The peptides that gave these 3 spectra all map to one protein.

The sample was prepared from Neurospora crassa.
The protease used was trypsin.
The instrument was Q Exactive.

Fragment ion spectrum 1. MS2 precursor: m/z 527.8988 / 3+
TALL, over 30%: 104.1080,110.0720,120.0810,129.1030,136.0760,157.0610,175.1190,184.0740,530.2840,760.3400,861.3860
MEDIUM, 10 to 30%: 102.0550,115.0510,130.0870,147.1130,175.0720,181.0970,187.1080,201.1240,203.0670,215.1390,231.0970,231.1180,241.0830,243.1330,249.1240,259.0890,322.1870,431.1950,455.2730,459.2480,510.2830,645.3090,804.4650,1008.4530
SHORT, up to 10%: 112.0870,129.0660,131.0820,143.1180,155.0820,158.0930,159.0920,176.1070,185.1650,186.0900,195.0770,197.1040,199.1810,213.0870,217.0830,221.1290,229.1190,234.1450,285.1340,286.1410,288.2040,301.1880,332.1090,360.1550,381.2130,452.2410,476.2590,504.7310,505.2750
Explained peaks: 175.1190 y1+ +R, 322.1870 y2+ +F, 459.2480 y3+ +H, 530.2840 y4+ +A, 645.3090 y5+ +D, 760.3400 y6+ +D, 861.3860 y7+ +T, 431.1950 y7++, 1008.4530 y8+ +F, 504.7310 y8++, 203.0670 b2+ +SD, 158.0930 y1-NH3+, 175.0720 a2+, 332.1090 internal-TDD, 102.0550 immonium E, 110.0720 immonium H, 112.0870 immonium R-NH3, 120.0810 immonium F
Ranked matches:
* SDIEEFTDDAHFR [99%]

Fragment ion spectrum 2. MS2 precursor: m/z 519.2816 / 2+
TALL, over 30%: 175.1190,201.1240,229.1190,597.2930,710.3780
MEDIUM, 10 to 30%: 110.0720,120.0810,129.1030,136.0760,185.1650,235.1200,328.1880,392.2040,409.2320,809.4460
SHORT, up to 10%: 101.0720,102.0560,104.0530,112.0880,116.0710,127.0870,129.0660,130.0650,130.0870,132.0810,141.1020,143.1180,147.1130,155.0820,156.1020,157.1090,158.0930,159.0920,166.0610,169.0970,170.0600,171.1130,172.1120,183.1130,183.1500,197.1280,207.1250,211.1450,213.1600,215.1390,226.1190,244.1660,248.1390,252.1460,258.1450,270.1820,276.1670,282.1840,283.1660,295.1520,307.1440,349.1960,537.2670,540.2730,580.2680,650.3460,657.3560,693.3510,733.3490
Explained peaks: 175.1190 y1+ +R, 409.2320 y3+ +PH, 540.2730 y4+ +M, 597.2930 y5+ +G, 710.3780 y6+ +I, 809.4460 y7+ +V, 229.1190 b2+ +DI, 328.1880 b3+ +V, 157.1090 y1-H2O+, 158.0930 y1-NH3+, 295.1520 y2-NH3+, 392.2040 y3-NH3+, 580.2680 y5-NH3+, 693.3510 y6-NH3+, 201.1240 a2+, 143.1180 internal-IG-CO, 171.1130 internal-IG, 185.1650 internal-IV-CO, 207.1250 internal-PH-CO, 213.1600 internal-IV, 235.1200 internal-PH, 270.1820 internal-VIG, 104.0530 immonium M, 110.0720 immonium H, 112.0880 immonium R-NH3
Ranked matches:
* DIVIGMPHR [99%]

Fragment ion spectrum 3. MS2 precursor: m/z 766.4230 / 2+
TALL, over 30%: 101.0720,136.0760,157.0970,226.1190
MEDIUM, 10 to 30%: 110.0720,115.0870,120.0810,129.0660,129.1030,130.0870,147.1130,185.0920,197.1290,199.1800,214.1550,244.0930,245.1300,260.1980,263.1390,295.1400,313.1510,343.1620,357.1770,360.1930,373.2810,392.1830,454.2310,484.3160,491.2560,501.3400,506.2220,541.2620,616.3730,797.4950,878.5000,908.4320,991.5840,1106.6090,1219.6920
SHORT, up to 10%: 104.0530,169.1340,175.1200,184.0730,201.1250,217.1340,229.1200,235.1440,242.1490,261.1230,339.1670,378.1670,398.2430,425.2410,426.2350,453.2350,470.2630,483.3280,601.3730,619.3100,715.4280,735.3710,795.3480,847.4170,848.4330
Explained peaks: 147.1130 y1+ +K, 260.1980 y2+ +L, 373.2810 y3+ +L, 501.3400 y4+ +Q, 616.3730 y5+ +D, 878.5000 y7+ +YV, 991.5840 y8+ +I, 1106.6090 y9+ +D, 1219.6920 y10+ +I, 185.0920 b2+ +SP, 313.1510 b3+ +Q, 426.2350 b4+ +I, 541.2620 b5+ +D, 129.1030 y1-H2O+, 130.0870 y1-NH3+, 483.3280 y4-H2O+, 484.3160 y4-NH3+, 295.1400 b3-H2O+, 157.0970 a2+, 398.2430 a4+, 343.1620 internal-VDQ, 357.1770 internal-QID, 378.1670 internal-YVD, 392.1830 internal-DIY, 454.2310 internal-PQID, 470.2630 internal-QIDI, 506.2220 internal-YVDQ, 101.0720 immonium Q, 136.0760 immonium Y
Ranked matches:
* SPQIDIYVDQLLK [99%]

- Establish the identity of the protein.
  2-oxoglutarate dehydrogenase, mitochondrial (tca-7, Q7SC30).

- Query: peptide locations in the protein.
  DIVIGMPHR (470-478), SPQIDIYVDQLLK (700-712), SDIEEFTDDAHFR (1032-1044).

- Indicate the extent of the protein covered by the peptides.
  Sequence coverage is 3% (35 of 1194 residues).